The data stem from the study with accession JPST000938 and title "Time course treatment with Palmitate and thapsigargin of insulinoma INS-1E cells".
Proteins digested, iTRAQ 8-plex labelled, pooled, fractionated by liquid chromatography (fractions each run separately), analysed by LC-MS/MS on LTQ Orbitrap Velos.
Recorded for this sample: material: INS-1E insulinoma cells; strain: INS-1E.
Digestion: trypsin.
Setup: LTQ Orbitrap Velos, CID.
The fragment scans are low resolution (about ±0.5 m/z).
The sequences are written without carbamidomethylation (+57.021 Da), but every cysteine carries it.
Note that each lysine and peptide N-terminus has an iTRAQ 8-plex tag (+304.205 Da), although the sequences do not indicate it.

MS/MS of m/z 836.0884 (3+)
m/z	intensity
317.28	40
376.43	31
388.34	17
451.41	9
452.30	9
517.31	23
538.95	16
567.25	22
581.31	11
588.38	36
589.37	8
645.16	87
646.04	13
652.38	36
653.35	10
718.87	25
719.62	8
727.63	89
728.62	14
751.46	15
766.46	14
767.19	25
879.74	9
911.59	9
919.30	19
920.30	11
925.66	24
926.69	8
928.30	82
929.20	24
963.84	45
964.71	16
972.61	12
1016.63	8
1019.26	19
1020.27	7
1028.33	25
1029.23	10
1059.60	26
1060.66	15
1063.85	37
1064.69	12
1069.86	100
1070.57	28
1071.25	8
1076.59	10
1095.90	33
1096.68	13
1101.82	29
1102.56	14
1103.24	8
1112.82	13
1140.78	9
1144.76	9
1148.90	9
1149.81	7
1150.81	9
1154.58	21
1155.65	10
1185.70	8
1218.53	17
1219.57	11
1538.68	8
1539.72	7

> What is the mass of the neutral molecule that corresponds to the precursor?
Using (m/z − 1.00728) × 3, the mass is 2505.243 Da.

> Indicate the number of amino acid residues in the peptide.
Residues: 20.

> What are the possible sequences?
M(ox)EAPPEGADLVPLDRYDAAR, 99%

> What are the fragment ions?
317.28 is y3 | 376.43 is y6 2+ | 452.30 is b1 | 538.95 is y9 2+ | 581.31 is b2 | 588.38 is y10 2+ | 645.16 is y11 2+ | 652.38 is b3 | 653.35 is b3 isotope | 751.46 is y6 | 766.46 is y14 2+ | 879.74 is y16 2+ | 928.30 is y17 2+ | 963.84 is y18 2+ | 1019.26 is y19-H2O 2+ | 1028.33 is y19 2+ | 1059.60 is y9-NH3 | 1060.66 is y9-NH3 isotope | 1076.59 is y9 | 1095.90 is b17 2+ | 1218.53 is b9 | 1219.57 is b9 isotope

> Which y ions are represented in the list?
y3, y6, y9, y10, y11, y14, y16, y17, y18 and y19.